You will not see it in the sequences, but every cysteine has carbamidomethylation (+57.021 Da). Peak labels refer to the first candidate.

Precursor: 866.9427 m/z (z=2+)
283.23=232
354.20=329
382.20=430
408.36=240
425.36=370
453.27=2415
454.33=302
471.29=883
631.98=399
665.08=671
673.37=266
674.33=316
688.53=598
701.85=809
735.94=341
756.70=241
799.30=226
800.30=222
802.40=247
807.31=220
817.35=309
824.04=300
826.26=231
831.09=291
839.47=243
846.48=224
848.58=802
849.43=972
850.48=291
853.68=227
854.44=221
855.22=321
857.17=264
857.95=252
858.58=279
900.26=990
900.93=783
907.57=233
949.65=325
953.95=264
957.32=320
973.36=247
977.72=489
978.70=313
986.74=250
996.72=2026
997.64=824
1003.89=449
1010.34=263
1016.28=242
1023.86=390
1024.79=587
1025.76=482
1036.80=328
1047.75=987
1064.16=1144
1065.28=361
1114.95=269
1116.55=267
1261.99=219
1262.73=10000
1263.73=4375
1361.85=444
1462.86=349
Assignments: 354.20 is b5-18, 453.27 is b6-18, 454.33 is b6-18 isotope, 471.29 is b6, 631.98 is y12^2, 673.37 is y7, 802.40 is y8, 949.65 is y9, 1036.80 is y10, 1262.73 is y12, 1263.73 is y12 isotope, 1361.85 is y13, 1462.86 is y14
Candidate peptides: {"AAGATVPESFEGLEGAVK": "90%"}
Elemental formula: C76H121N19O27 | Precursor mass error: +1.7 ppm | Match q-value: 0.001 | From protein: ATP citrate synthase (CHLRE_02g088600v5, A0A2K3E135) | Location: 294-311 | Species: Chlamydomonas reinhardtii | Precursor neutral mass: 1731.871 Da | Stretches of unproven order: A1-A4, P7-E8, G12-K18

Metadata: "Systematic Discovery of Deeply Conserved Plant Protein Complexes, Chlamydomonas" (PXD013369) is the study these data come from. The sample comes from Chlamydomonas reinhardtii. Co-fractionation mass spectrometry (CF-MS) of Chlamydomonas reinhardtii native protein extracts, used to find conserved plant protein complexes. Whole-organism extract of strain UTEX 90 was separated by size exclusion and by ion exchange chromatography. An attempted nuclear extract of the cell-wall-less strain UTEX 2337 was separated by size exclusion. Each fraction was analysed by LC-MS/MS. Experimental condition: run type: fraction series; strain: UTEX 2337 (cell wall-less); material: whole cells; extract: nuclear extract (CelLytic PN kit); method: size exclusion fractionation (BioSep-SEC-s4000), Orbitrap Fusion; fraction: 27. The proteins underwent trypsin digestion. Fragment masses are of low resolution, good to about 0.5 m/z.